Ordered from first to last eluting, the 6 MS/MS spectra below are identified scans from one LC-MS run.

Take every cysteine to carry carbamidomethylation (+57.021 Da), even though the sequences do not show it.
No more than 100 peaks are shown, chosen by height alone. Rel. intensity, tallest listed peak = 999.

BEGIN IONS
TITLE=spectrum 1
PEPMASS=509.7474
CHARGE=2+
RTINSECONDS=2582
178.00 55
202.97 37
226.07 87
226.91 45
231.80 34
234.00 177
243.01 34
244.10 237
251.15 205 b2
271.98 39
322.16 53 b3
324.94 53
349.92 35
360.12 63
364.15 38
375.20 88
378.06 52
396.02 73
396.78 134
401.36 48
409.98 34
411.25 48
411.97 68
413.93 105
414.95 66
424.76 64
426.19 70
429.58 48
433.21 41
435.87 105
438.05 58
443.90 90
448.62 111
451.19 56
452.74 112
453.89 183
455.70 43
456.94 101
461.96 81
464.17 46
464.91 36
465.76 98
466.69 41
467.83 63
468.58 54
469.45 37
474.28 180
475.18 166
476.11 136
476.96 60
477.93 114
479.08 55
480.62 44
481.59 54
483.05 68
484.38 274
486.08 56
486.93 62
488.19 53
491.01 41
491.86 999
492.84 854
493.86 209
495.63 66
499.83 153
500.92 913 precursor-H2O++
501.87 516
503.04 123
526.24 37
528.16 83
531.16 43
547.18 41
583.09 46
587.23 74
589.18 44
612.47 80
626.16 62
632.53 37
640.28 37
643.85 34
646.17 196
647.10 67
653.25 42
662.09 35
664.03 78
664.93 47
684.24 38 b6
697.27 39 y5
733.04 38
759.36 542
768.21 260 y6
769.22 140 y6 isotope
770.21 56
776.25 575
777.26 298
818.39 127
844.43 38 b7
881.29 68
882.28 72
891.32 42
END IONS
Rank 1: HLANTFCR - 0.90
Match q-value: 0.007

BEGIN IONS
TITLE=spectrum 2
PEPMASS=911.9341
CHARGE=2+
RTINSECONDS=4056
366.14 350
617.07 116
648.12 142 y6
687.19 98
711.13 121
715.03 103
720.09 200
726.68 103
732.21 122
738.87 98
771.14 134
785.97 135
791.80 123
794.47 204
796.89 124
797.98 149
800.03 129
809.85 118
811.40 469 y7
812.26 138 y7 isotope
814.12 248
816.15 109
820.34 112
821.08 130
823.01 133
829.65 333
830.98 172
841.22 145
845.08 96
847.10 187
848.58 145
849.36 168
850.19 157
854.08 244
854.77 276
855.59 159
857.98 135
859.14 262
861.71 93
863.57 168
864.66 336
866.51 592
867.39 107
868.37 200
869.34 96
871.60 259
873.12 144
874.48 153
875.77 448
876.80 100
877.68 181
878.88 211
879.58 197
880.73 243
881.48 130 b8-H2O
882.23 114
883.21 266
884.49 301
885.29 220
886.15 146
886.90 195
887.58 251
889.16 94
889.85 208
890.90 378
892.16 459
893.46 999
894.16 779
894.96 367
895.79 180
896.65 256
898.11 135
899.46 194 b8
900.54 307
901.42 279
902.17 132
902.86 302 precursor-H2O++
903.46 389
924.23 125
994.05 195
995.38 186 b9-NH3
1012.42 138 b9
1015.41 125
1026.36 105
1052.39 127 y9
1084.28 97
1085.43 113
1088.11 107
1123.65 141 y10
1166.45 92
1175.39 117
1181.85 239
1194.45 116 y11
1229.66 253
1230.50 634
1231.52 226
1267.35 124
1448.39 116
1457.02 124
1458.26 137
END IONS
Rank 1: QIEEEAAQIYCLGGNK - 0.90
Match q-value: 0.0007

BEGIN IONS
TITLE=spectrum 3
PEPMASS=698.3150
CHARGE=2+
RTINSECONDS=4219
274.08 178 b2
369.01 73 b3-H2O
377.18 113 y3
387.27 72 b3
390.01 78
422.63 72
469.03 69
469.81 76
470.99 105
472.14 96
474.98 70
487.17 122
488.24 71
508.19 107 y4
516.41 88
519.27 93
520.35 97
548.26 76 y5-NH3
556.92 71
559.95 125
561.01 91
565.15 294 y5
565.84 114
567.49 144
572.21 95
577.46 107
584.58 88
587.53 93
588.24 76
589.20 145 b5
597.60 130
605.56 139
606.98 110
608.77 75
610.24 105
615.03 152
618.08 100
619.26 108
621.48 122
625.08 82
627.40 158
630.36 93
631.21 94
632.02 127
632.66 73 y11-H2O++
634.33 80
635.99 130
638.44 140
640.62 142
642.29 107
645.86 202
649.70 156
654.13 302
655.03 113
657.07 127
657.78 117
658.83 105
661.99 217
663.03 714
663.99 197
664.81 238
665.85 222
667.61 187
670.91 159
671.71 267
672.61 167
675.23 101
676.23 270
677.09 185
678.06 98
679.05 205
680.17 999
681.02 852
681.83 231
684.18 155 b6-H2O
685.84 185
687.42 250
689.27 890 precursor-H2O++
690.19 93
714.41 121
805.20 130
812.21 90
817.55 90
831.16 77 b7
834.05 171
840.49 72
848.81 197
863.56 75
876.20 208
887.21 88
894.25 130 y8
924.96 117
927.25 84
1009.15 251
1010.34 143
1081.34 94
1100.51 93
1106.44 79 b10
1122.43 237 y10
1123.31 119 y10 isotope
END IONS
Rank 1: LCLDSIEGMSDR - 0.99
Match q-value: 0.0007

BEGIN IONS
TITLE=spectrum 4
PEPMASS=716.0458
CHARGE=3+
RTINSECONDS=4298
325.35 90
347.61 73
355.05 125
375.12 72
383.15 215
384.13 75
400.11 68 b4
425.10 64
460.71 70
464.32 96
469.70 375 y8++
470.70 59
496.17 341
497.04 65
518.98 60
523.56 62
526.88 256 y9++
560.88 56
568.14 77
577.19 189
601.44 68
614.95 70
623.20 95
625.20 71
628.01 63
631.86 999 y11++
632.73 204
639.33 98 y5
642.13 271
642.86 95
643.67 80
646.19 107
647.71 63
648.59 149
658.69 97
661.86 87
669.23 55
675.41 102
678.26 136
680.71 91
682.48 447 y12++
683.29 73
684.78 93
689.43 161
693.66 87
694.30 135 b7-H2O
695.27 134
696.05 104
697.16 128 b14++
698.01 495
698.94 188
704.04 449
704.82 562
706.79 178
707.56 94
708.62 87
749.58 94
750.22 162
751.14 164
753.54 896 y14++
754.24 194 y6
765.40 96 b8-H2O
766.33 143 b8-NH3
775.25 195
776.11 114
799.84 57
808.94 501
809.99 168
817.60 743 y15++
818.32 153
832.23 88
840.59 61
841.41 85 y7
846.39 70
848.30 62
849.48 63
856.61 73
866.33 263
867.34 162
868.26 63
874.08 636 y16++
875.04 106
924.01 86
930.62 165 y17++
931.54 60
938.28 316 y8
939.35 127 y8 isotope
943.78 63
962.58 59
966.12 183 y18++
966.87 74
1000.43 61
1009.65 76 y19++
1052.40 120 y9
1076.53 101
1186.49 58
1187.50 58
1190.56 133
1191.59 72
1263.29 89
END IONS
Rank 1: QSALLQAATPINPSDDVIHR - 0.99
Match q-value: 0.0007

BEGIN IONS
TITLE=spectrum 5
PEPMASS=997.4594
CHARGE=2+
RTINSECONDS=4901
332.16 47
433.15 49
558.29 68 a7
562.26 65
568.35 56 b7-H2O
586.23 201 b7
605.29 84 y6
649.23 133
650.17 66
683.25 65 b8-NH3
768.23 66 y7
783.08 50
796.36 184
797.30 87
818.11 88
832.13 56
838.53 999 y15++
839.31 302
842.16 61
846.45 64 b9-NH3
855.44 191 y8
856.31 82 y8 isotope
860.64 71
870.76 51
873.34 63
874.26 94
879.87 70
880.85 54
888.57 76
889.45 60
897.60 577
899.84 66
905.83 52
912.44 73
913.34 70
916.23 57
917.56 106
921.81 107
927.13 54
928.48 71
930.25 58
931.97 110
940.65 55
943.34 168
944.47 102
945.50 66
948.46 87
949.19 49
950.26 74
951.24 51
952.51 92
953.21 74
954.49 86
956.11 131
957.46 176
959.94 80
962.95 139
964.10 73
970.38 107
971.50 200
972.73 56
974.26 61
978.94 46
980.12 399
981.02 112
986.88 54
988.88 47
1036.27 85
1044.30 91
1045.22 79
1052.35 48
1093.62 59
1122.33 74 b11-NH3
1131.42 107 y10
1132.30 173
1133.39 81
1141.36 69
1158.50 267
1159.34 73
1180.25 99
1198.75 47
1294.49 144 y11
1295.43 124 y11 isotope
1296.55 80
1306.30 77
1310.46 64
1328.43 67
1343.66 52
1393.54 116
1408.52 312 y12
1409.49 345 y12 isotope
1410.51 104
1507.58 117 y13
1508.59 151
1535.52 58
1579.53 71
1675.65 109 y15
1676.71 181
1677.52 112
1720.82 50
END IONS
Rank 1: GGGFPAVNYEFSYCGIGAK - 0.99
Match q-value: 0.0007

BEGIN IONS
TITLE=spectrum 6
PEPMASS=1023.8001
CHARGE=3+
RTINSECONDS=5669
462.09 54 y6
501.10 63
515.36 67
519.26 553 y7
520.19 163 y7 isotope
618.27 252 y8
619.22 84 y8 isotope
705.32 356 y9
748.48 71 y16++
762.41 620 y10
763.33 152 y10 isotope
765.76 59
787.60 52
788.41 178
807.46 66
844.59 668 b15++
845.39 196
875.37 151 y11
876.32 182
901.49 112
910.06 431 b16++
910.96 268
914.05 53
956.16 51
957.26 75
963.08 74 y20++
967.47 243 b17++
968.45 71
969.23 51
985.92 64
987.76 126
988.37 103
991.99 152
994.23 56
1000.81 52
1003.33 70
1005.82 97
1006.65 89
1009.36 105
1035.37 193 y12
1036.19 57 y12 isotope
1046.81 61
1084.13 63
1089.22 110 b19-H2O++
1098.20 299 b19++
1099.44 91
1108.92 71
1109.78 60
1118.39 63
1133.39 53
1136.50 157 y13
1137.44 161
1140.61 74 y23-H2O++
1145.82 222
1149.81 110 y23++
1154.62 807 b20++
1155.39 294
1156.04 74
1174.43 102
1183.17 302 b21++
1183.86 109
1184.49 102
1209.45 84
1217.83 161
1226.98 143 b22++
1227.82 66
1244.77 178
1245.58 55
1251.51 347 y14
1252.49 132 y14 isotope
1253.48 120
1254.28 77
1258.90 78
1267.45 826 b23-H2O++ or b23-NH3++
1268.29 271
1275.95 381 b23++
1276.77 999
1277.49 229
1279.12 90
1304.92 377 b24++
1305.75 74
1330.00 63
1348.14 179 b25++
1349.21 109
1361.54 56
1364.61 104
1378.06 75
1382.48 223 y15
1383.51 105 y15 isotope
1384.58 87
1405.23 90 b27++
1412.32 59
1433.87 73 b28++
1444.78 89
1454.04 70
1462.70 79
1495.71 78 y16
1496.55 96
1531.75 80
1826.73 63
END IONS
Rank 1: RPAGDCDPYLVCGLLMDTCLGSVGSGGGGK - 0.99
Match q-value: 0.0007

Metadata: The sample under study is from Pieris rapae rapae. The study characterizes the sperm proteome of the Cabbage White butterfly, comparing fertilizing eupyrene sperm with anucleate apyrene sperm. Sperm morphs were separated by panning from wild-caught adult males, pooled three males per biological replicate (six per morph), and analyzed label-free with technical replicates. Recorded for this sample: health: wild-caught adult male. The peptides come from proteins digested with trypsin. Mass spectrometer Orbitrap Fusion Lumos, fragmentation CID. The fragment scans are low resolution (about ±0.5 m/z).